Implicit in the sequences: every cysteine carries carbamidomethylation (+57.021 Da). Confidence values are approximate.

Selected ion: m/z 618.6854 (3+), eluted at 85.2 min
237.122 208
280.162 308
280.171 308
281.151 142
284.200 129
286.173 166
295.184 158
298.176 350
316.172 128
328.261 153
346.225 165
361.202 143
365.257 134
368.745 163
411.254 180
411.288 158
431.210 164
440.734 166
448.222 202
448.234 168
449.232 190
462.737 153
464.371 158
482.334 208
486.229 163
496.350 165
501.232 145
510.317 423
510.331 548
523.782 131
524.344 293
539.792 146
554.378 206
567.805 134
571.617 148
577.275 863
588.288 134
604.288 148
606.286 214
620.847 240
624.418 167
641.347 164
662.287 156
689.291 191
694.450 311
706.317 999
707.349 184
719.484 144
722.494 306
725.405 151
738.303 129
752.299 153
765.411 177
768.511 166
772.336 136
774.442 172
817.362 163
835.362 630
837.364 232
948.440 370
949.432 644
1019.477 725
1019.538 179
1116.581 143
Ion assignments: 284.200 int. LVA, 298.176 int. LPS, 361.202 y2, 431.210 y3-NH3, 448.234 y3, 482.334 a5, 501.232 y8-H2O^2, 510.331 b5, 577.275 y4, 689.291 y5-NH3, 706.317 y5, 817.362 y6-H2O, 835.362 y6, 948.440 y7, 1019.477 y8
Candidate: LVLPSLLVALEEESWR
ID confidence: confident
Mods: none
Chemical formula: C86H140N20O25
Order not fixed by the main ion series: L1-S5, L6-V8, W15-R16

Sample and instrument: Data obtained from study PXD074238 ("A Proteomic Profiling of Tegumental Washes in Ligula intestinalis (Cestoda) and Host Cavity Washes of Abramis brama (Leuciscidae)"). The proteins were cleaved with trypsin. Instrument of acquisition: timsTOF Pro.